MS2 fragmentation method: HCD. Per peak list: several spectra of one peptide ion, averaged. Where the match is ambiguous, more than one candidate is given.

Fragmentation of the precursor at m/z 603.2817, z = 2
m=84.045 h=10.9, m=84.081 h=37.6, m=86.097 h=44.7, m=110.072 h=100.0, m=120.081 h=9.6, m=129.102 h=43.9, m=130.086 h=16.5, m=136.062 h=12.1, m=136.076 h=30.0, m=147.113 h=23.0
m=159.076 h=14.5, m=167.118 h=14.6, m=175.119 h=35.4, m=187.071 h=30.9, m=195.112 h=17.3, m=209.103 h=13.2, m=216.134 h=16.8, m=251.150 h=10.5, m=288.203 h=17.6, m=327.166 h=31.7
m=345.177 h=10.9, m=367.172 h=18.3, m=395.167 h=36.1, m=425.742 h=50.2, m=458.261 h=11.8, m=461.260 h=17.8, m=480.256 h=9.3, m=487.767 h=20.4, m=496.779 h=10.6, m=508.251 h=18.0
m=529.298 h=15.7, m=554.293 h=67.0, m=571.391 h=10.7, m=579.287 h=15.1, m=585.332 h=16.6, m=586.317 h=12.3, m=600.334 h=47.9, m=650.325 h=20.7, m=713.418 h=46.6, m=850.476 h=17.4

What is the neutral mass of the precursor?
1204.549 Da, where the mass equals 2 times (m/z − 1.00728).

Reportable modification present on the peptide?
Yes. On the peptide: phosphorylation on S10.

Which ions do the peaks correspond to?
- 84.045: imm. E-H2O
- 84.081: imm. K-NH3
- 86.097: imm. L/I
- 110.072: imm. H
- 129.102: y1-H2O
- 130.086: y1-NH3
- 147.113: y1
- 159.076: a2
- 187.071: b2
- 209.103: internal AH
- 216.134: y2-H3PO4
- 251.150: internal HL
- 345.177: y3-H3PO4
- 367.172: a4
- 395.167: b4
- 425.742: y8-H3PO4++
- 458.261: y4-H3PO4
- 461.260: y9-H3PO4++
- 480.256: a5
- 496.779: y10-H3PO4++
- 508.251: b5
- 529.298: y5-H3PO4
- 554.293: p-H3PO4++
- 579.287: b6
- 600.334: y6-H3PO4
- 650.325: b7
- 713.418: y7-H3PO4
- 850.476: y8-H3PO4

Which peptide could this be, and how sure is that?
DAAHLAALES[Phospho]K
Confidence: near certain, 99%

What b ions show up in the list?
b2, b4, b5, b6 and b7.

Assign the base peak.
For m/z 110.072, the assignment is imm. H: the immonium ion of histidine.

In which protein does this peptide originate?
Phosphoribosylformylglycinamidine synthase (purL, P15254), residues 1205 to 1215.

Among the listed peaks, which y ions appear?
y1.